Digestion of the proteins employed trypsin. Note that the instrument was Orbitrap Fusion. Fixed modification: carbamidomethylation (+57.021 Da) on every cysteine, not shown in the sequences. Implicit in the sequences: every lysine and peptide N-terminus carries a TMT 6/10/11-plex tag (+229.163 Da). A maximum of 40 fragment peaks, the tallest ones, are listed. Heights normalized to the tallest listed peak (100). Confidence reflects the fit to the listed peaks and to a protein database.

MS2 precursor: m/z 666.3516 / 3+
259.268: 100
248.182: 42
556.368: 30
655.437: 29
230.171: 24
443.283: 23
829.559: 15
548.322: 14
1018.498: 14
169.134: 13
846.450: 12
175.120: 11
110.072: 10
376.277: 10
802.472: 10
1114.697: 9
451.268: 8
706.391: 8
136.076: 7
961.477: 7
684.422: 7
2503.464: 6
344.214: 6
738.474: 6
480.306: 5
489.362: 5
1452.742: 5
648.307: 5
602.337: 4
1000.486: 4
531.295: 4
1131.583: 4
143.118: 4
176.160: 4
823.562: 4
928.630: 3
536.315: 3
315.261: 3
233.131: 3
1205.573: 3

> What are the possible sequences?
NVIVM(+15.99)IGDGM(+15.99)GTPYIR
Assignment confidence: 99%
Competing matches: none

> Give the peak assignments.
136.076,imm Y
175.120,y1
230.171,cleaved tag
344.214,b1
443.283,b2
451.268,y3
531.295,y4-NH3
548.322,y4
556.368,b3
655.437,b4
706.391,y6
738.474,b5-CH4SO
802.472,b5
846.450,y8-CH4SO
961.477,y9-CH4SO
1018.498,y10-CH4SO
1131.583,y11-CH4SO

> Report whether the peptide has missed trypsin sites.
There are none.

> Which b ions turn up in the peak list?
b1, b2, b3, b4 and b5.